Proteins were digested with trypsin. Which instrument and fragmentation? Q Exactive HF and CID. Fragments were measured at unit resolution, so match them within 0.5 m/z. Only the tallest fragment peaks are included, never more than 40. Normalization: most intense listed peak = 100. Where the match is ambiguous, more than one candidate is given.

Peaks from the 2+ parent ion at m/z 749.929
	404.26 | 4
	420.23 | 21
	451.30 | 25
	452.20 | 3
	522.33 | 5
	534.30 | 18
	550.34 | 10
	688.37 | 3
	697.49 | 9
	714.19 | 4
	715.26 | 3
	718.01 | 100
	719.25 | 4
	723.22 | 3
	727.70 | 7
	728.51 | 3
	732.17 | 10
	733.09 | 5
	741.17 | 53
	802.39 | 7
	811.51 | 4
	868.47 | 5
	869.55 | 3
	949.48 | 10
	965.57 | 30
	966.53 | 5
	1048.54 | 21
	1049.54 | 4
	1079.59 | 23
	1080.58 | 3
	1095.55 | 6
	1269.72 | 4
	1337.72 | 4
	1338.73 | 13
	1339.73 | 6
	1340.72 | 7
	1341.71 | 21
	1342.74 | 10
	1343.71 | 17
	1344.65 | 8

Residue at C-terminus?
Lysine, i.e. K.

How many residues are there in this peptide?
8 residues in total.

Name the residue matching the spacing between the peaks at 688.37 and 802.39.
Peak-to-peak difference 114.02; matches asparagine (N), residue mass 114.04.

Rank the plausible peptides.
[TMTpro]-DNPGNFVK[TMTpro] - confident, 99%

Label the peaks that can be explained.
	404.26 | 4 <none>
	420.23 | 21 <b1>
	451.30 | 25 <y1>
	452.20 | 3 <y1 iso1>
	522.33 | 5 <none>
	534.30 | 18 <b2>
	550.34 | 10 <y2>
	688.37 | 3 <b4>
	697.49 | 9 <y3>
	714.19 | 4 <none>
	715.26 | 3 <none>
	718.01 | 100 <none>
	719.25 | 4 <none>
	723.22 | 3 <none>
	727.70 | 7 <none>
	728.51 | 3 <none>
	732.17 | 10 <none>
	733.09 | 5 <none>
	741.17 | 53 <precursor-H2O++>
	802.39 | 7 <b5>
	811.51 | 4 <y4>
	868.47 | 5 <y5>
	869.55 | 3 <y5 iso1>
	949.48 | 10 <b6>
	965.57 | 30 <y6>
	966.53 | 5 <y6 iso1>
	1048.54 | 21 <b7>
	1049.54 | 4 <b7 iso1>
	1079.59 | 23 <y7>
	1080.58 | 3 <y7 iso1>
	1095.55 | 6 <none>
	1269.72 | 4 <none>
	1337.72 | 4 <none>
	1338.73 | 13 <none>
	1339.73 | 6 <none>
	1340.72 | 7 <none>
	1341.71 | 21 <none>
	1342.74 | 10 <none>
	1343.71 | 17 <none>
	1344.65 | 8 <none>

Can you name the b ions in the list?
b1, b2, b4, b5, b6 and b7.

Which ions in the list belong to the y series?
y1, y2, y3, y4, y5, y6 and y7.